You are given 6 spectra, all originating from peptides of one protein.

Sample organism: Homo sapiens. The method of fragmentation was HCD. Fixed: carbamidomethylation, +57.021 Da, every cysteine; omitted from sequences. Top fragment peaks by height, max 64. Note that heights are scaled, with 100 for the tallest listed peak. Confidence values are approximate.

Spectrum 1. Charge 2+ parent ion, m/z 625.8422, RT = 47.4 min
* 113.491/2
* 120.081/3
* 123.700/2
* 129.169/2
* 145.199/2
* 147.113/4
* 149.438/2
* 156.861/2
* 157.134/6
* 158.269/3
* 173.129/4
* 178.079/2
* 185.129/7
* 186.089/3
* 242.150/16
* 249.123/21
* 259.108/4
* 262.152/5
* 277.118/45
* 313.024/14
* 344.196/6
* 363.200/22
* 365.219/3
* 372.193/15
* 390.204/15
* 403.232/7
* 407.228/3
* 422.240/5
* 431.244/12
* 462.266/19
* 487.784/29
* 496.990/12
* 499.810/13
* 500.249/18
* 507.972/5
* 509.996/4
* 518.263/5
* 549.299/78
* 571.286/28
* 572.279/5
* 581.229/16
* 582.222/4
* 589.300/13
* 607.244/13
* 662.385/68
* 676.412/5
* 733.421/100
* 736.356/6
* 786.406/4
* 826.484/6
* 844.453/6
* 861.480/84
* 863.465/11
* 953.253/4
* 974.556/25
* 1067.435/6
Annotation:
- imm. F, 120.081
- internal AL-CO, 157.134
- internal AL, 185.129
- internal IQ, 242.150
- a2, 249.123
- b2-H2O, 259.108
- y2, 262.152
- b2, 277.118
- y3, 363.200
- b3-H2O, 372.193
- b3, 390.204
- y8-H2O^2+, 422.240
- y8^2+, 431.244
- y4, 462.266
- y9^2+, 487.784
- b4-H2O, 500.249
- b4, 518.263
- y5, 549.299
- b5-H2O, 571.286
- b5, 589.300
- y6, 662.385
- y7, 733.421
- y8-NH3, 844.453
- y8, 861.480
- y9, 974.556
Candidate peptides:
#1 EFIQALSVTSR - high, 99%

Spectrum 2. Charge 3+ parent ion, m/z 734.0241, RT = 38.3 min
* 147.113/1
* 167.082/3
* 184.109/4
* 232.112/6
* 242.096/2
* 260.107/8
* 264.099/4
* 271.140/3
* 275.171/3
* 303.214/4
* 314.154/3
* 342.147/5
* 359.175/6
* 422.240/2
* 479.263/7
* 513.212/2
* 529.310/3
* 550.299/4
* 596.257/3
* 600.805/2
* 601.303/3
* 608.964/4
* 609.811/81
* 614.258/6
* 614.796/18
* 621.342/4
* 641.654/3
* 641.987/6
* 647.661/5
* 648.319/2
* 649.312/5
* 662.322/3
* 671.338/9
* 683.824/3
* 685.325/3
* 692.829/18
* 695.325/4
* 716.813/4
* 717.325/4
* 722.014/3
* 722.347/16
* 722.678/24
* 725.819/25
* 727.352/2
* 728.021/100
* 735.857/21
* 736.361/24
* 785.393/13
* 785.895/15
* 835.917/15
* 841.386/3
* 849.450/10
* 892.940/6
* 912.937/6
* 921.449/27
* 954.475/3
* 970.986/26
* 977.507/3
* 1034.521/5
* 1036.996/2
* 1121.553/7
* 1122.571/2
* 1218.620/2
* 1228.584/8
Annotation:
- a2, 232.112
- b2-H2O, 242.096
- b2, 260.107
- internal VGN, 271.140
- y2, 303.214
- b3-NH3, 342.147
- b3, 359.175
- b5-NH3, 513.212
- y4, 529.310
- b6-NH3, 614.258
- y10^2+, 614.796
- y17^3+, 647.661
- y11^2+, 671.338
- y12-NH3^2+, 727.352
- precursor-H2O^3+, 728.021
- y12^2+, 735.857
- y12^2+ 13C, 736.361
- y13^2+, 785.393
- y13^2+ 13C, 785.895
- y14^2+, 835.917
- b8-H2O, 841.386
- y15^2+, 892.940
- y16-NH3^2+, 912.937
- y16^2+, 921.449
- b9-H2O, 954.475
- y17^2+, 970.986
- y10, 1228.584
Candidate peptides:
#1 QMVGNTVELPEEENTPEKR - high, 99%

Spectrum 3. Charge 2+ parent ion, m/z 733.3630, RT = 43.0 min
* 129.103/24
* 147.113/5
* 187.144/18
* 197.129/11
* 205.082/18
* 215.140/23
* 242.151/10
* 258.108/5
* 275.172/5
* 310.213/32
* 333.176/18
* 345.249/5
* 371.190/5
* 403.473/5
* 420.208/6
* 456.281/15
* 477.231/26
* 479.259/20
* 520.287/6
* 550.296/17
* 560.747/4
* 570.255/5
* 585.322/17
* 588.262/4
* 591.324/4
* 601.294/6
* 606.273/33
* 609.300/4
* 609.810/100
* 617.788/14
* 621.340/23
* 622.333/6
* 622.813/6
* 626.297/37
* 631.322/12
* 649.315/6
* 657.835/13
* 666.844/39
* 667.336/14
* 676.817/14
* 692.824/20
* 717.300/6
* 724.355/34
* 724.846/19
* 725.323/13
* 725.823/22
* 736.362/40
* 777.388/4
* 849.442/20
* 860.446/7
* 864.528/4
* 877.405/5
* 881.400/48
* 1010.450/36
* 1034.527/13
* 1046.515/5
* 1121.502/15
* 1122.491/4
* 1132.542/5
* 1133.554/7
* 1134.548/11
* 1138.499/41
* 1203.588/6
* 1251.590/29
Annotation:
- a2, 187.144
- b2-H2O, 197.129
- y2, 205.082
- b2, 215.140
- internal LQ, 242.151
- internal QE, 258.108
- b3-H2O, 310.213
- y3, 333.176
- internal LQE, 371.190
- y4, 420.208
- b4, 456.281
- y5, 477.231
- y10-H2O^2+, 560.747
- b5, 585.322
- y6-H2O, 588.262
- y6, 606.273
- y11-NH3^2+, 617.788
- b11-NH3^2+, 622.813
- y11^2+, 626.297
- b11^2+, 631.322
- b12-H2O^2+, 657.835
- b12^2+, 666.844
- y12^2+, 676.817
- y7-NH3, 717.300
- precursor-H2O^2+, 724.355
- precursor-NH3^2+, 724.846
- b7, 860.446
- y8, 881.400
- y9, 1010.450
- b9, 1046.515
- b10, 1133.554
- y10, 1138.499
- y11, 1251.590
Candidate peptides:
#1 LTLQEFQEGSKAD - high, 99%

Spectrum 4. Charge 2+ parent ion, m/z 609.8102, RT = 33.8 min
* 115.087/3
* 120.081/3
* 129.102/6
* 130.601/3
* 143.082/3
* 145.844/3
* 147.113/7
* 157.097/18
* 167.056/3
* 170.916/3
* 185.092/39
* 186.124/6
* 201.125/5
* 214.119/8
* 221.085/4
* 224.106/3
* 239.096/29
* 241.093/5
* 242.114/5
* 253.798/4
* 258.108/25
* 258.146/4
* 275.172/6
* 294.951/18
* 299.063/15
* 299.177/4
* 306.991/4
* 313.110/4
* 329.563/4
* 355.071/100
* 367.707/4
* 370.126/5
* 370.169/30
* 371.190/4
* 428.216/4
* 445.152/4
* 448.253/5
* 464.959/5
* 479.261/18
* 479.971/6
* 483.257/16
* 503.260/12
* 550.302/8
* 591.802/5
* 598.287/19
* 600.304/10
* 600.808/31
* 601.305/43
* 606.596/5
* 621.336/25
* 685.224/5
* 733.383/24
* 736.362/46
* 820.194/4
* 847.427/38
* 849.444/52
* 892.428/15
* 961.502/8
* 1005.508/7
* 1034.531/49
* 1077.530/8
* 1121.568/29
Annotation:
- internal AA-CO, 115.087
- imm. F, 120.081
- y1-H2O, 129.102
- internal AA, 143.082
- y1, 147.113
- a2, 157.097
- b2, 185.092
- a3, 214.119
- b3-H2O, 224.106
- b3, 242.114
- internal DAA, 258.108
- y2-NH3, 258.146
- y2, 275.172
- b4, 370.169
- internal QLDA, 428.216
- y4, 479.261
- b5, 483.257
- y5, 550.302
- b6, 598.287
- precursor-H2O^2+, 600.808
- precursor-NH3^2+, 601.305
- y6, 621.336
- y7, 736.362
- y8, 849.444
- y10, 1034.531
- y11, 1121.568
Candidate peptides:
#1 PSGQLDAAGFQK - high, 99%

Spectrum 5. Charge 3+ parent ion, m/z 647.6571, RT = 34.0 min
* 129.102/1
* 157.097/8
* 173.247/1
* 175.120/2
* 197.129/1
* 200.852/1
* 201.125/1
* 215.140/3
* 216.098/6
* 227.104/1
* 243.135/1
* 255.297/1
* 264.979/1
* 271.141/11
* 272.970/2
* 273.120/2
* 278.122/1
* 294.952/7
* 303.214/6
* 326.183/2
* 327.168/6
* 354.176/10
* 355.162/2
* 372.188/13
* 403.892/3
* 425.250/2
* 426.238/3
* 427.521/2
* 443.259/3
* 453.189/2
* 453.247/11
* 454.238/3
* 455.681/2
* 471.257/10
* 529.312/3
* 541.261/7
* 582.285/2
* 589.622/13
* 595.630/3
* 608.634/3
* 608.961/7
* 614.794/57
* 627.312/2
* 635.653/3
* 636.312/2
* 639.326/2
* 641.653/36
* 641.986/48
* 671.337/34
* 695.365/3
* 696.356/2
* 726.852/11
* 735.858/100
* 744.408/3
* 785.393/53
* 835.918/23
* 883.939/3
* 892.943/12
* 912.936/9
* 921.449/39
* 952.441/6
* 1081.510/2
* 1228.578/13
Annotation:
- a2, 129.102
- b2, 157.097
- y1, 175.120
- internal TV, 201.125
- internal EL-CO, 215.140
- internal NT, 216.098
- internal PE, 227.104
- internal EL, 243.135
- b3, 271.141
- internal GNT, 273.120
- y2, 303.214
- b4-H2O, 354.176
- b4-NH3, 355.162
- b4, 372.188
- a5, 443.259
- b5-H2O, 453.247
- b5, 471.257
- y4, 529.312
- b6-H2O, 582.285
- y15^3+, 595.630
- y10^2+, 614.794
- precursor-H2O^3+, 641.653
- precursor-NH3^3+, 641.986
- y11^2+, 671.337
- b7-NH3, 696.356
- y12-H2O^2+, 726.852
- y12^2+, 735.858
- y6, 744.408
- y13^2+, 785.393
- y14^2+, 835.918
- y15^2+, 892.943
- y16-NH3^2+, 912.936
- y16^2+, 921.449
- y10, 1228.578
Candidate peptides:
#1 VGNTVELPEEENTPEKR - high, 99%

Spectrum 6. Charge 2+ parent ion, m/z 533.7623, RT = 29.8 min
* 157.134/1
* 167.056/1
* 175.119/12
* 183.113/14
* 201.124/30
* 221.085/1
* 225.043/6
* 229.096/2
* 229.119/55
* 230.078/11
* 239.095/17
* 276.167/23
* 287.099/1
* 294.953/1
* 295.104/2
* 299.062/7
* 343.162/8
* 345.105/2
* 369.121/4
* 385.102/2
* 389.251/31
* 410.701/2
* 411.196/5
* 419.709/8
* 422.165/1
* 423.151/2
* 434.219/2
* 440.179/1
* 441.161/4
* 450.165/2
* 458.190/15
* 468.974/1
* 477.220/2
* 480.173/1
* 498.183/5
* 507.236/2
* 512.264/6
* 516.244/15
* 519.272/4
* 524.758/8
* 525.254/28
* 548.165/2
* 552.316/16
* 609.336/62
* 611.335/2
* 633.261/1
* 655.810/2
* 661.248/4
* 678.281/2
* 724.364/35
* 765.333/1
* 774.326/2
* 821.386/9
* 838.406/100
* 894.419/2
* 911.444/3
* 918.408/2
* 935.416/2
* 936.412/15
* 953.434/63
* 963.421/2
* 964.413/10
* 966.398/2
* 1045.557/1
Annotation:
- y1, 175.119
- a2, 201.124
- b2, 229.119
- internal DN, 230.078
- y2, 276.167
- internal NDG, 287.099
- b3, 343.162
- internal DND, 345.105
- y3, 389.251
- y7-H2O^2+, 410.701
- y7-NH3^2+, 411.196
- y7^2+, 419.709
- b4-H2O, 440.179
- b4-NH3, 441.161
- internal NDGY, 450.165
- b4, 458.190
- y8^2+, 477.220
- b5-NH3, 498.183
- precursor-H2O^2+, 524.758
- precursor-NH3^2+, 525.254
- y4, 552.316
- y5, 609.336
- b6-NH3, 661.248
- b6, 678.281
- y6, 724.364
- b7-NH3, 774.326
- y7-NH3, 821.386
- y7, 838.406
- y8-H2O, 935.416
- y8-NH3, 936.412
- y8, 953.434
Candidate peptides:
#1 LDNDGYITR - high, 99%

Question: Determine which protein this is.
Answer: Neuronal calcium sensor 1 (NCS1, P62166).

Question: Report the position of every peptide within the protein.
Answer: PSGQLDAAGFQK (39-50), EFIQALSVTSR (84-94), LDNDGYITR (110-118), QMVGNTVELPEEENTPEKR (130-148), VGNTVELPEEENTPEKR (132-148), LTLQEFQEGSKAD (164-176).

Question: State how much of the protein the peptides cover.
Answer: They cover 34% of the protein, 64 of its 190 residues.